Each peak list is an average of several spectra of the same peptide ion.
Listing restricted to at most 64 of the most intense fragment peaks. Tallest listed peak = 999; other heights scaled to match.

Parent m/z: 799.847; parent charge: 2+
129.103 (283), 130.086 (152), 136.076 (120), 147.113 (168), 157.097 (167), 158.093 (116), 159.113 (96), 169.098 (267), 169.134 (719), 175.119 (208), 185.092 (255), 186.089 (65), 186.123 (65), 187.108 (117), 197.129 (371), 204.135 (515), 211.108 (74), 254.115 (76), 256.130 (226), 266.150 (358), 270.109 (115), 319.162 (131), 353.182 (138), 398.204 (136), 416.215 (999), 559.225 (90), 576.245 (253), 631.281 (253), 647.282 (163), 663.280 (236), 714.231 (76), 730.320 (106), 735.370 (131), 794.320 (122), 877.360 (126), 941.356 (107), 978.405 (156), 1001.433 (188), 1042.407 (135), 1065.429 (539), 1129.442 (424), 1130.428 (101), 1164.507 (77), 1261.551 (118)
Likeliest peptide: VSSPVSTM(+15.99)M(+15.99)AC(+57.02)PDGK
Confidence: 0.99
Monoisotopic mass: 1597.6786 Da; Matched intensity: 85%; Cleavages seen: 12 of 14; From protein: Ecotin (eco, P23827); Location: 97-111; Species: Escherichia coli; Stretches of unproven order: V1-S2, P4-V5
Fragment assignments:
y1-H2O 129.10
y1-NH3 130.09
y1 147.11
SP-CO internal 157.10
a2 159.11
b2-H2O 169.10
PV-CO internal 169.13
SP internal 185.09
y2-H2O 186.12
b2 187.11
PV internal 197.13
y2 204.14
b3-H2O 256.13
PDG internal 270.11
y3 319.16
b4-H2O 353.18
y4-H2O 398.20
y4 416.22
y5-NH3 559.23
y5 576.25
y12-CH4SO^2 631.28
y6 647.28
y12^2 663.28
y7-CH4SO 730.32
y7 794.32
y8-CH4SO 877.36
y8 941.36
y9-CH4SO 978.41
y9 1042.41
y10-CH4SO 1065.43
y10 1129.44
y10+i 1130.43
y11-CH4SO 1164.51
y12-CH4SO 1261.55

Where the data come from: Source species: Escherichia coli. The data were collected using HCD fragmentation.